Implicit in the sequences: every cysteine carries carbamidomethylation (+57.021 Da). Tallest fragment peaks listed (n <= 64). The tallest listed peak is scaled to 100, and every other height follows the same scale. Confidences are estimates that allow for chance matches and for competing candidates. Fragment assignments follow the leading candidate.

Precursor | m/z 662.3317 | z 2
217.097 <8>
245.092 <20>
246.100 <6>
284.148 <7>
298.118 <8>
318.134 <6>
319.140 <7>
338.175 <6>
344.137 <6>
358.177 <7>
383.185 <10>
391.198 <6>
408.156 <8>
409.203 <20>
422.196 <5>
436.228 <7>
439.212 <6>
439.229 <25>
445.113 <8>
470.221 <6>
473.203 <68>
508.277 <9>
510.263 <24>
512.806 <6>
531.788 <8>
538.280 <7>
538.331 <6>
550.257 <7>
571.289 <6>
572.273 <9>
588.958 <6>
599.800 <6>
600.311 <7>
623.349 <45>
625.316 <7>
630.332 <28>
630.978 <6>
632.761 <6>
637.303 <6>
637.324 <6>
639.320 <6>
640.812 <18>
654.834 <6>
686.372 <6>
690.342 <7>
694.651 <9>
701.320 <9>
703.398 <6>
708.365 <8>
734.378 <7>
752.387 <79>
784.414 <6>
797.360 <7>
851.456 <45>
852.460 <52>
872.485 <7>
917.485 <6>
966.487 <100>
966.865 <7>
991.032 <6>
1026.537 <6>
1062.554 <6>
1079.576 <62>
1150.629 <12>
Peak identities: a2 217.097; b2 245.092; b3 358.177; b4-CH4SO 409.203; y3-NH3 422.196; y3 439.229; b4 473.203; b5-CH4SO 508.277; y4 510.263; b5 572.273; y5 623.349; precursor-CH4SO(2+) 630.332; b6 701.320; y6-H2O 734.378; y6 752.387; y7 851.456; y8 966.487; y9-NH3 1062.554; y9 1079.576
Interpretation: (+26)-M(ox)ALDVEIATYR
Posterior probability: 0.85
Other possibilities: -
Mods: an acetaldehyde adduct on the N-terminus and oxidation on M1 | Calculated mass: 1322.6540 Da | Bonds covered: 7 of 10 | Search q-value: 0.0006 | Protein match: Desmin (DES, P17661) | Taxon: Homo sapiens | Neutral mass: 1322.649 Da

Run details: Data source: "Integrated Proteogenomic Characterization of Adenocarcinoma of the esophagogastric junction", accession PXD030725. Organism of origin: Homo sapiens. Proteomic and phosphoproteomic profiling of esophagogastric junction adenocarcinoma tumors and paired normal adjacent tissues from patients. The design supports tumor versus normal adjacent tissue comparisons and comparison of proteomic subtypes among tumors. Conditions of this sample: material: esophagogastric junction tissue. Digestion protease: trypsin. Tandem mass spectra were obtained on autoflex.